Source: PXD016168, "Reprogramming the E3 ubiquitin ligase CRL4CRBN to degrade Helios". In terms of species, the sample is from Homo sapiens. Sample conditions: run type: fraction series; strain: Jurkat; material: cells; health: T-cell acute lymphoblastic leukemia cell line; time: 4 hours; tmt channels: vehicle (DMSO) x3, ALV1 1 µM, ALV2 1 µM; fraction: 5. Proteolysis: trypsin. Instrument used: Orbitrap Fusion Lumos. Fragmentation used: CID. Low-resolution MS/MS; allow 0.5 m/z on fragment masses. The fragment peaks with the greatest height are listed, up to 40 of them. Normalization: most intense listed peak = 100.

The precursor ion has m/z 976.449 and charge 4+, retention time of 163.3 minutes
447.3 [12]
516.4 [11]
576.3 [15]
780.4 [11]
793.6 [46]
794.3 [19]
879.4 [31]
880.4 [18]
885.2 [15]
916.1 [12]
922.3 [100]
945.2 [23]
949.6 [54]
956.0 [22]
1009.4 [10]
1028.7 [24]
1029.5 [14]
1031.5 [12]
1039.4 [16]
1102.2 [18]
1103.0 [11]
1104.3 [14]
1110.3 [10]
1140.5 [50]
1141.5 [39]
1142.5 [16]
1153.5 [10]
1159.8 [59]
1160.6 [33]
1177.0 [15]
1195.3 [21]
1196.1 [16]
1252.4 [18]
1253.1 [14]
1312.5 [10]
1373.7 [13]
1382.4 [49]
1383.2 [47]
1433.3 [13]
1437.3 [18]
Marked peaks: 447.3 is y2+ +AK[TMT6plex], 576.3 is y3+ +E, 1031.5 is y7+, 516.4 is y7++, 885.2 is y13++, 1028.7 is y16++ +DGD, 1102.2 is y17++ +F, 1159.8 is y18++ +D, 1195.3 is y19++ +A, 1252.4 is y20++ +N, 1382.4 is y22++ +PY, 922.3 is y22+++, 780.4 is b4+, 879.4 is b5+ +V, 1039.4 is b6+ +C[Carbamidomethyl], 1140.5 is b7+ +T, 793.6 is b11++, 880.4 is b5+ isotope, 1141.5 is b7+ isotope
ID: [TMT6plex]-FNEC[Carbamidomethyl]VC[Carbamidomethyl]TPYNADFDGDEMNLHLPQTEEAK[TMT6plex] 0.90
Modifications: a TMT 6/10/11-plex tag on the N-terminus, carbamidomethylation on C4, carbamidomethylation on C6 and a TMT 6/10/11-plex tag on K29
Molecular formula: C162[13C]8H254N40[15N]2O57S3
Monoisotopic mass: 3901.7639 Da
Share of listed intensity explained: 59%
Protein match: DNA-directed RNA polymerase III subunit RPC1 (POLR3A, O14802)
Position in protein: 488-516
Protein's organism: Homo sapiens